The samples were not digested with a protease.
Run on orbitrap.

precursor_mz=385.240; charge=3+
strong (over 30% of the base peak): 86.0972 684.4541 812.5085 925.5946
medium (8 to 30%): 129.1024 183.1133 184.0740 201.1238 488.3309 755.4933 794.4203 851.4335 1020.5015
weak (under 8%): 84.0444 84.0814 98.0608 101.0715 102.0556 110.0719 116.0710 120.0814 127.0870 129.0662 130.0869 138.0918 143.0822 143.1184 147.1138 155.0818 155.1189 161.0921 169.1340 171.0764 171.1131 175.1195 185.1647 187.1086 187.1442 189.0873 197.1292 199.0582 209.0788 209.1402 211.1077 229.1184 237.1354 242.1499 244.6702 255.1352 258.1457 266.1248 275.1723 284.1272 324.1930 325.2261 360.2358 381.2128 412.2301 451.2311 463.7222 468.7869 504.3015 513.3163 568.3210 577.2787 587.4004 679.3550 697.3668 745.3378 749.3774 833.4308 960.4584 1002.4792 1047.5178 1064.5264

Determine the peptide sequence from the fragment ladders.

The precursor at m/z 385.240 with charge 3+ has a neutral mass of 1152.698 Da.

y ions in order from the C-terminus, measured from water plus a proton (19.018):
y1 175.1195: +156.1017 = R
y3 360.2358: +185.1163 = tentatively G + K, order unknown
y4 488.3309: +128.0951 = K
y5 587.4004: +99.0695 = V
y6 684.4541: +97.0537 = P
y7 755.4933: +71.0392 = A
y8 812.5085: +57.0152 = G
y9 925.5946: +113.0861 = L/I
Going from the last y ion to the whole peptide (MH+): 228.11 = tentatively D + L/I, or E + V, or M + P, order unknown

Result: <228.11>LGAPVK<185.1163>R, incomplete where a mass is shown. L is written for L/I.

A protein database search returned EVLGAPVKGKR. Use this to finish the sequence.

The gap of 228.11 is EV, calculated 228.111.
The gap of 185.1163 is GK, calculated 185.116.
Peptide mass: 1152.698 Da (calculated).

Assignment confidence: almost certain, 99%
Annotation:
175.1195 → y1
360.2358 → y3
488.3309 → y4
244.6702 → y4 2+
587.4004 → y5
684.4541 → y6
755.4933 → y7
812.5085 → y8
925.5946 → y9
229.1184 → b2
211.1077 → b2-H2O
324.1930 → b3-H2O
381.2128 → b4-H2O
102.0556 → a1
201.1238 → a2
101.0715 → int. GA-CO
129.0662 → int. GA
143.1184 → int. LG-CO
169.1340 → int. PV-CO
171.1131 → int. LG
197.1292 → int. PV
242.1499 → int. LGA
325.2261 → int. PVK
84.0444 → imm(E-H2O)
84.0814 → imm(K-NH3)
86.0972 → imm(L/I)